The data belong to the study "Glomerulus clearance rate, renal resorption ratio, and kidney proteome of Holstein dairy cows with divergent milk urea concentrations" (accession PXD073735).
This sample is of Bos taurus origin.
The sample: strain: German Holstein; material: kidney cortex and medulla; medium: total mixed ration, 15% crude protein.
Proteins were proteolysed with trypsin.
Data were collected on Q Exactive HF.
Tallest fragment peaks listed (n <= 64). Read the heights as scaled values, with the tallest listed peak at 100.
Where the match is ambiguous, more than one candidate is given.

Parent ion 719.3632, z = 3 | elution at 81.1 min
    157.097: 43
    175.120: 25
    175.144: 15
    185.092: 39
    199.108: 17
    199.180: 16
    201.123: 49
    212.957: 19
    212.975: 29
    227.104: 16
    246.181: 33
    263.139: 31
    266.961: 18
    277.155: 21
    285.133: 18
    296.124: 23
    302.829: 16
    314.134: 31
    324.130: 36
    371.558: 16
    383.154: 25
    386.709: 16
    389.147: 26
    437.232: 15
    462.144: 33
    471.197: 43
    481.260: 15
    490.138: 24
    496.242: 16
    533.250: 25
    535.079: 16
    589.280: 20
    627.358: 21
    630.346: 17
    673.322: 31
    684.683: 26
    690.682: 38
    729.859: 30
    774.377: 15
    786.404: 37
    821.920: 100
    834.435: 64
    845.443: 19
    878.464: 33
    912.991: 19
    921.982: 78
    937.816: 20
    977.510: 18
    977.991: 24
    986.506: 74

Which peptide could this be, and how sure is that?
SPESIALIWERDEPGTEVK (prob. 0.90)

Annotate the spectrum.
m/z 157.097: a2
m/z 185.092: b2
m/z 199.108: int(PE-CO)
m/z 201.123: int(SI)
m/z 227.104: int(PE)
m/z 246.181: y2
m/z 296.124: b3-H2O
m/z 314.134: b3
m/z 383.154: b4-H2O
m/z 496.242: b5-H2O
m/z 630.346: y6
m/z 673.322: y11++
m/z 729.859: y12++
m/z 786.404: y13++
m/z 821.920: y14++
m/z 878.464: y15++
m/z 921.982: y16++
m/z 977.510: y17-H2O++
m/z 977.991: y17-NH3++
m/z 986.506: y17++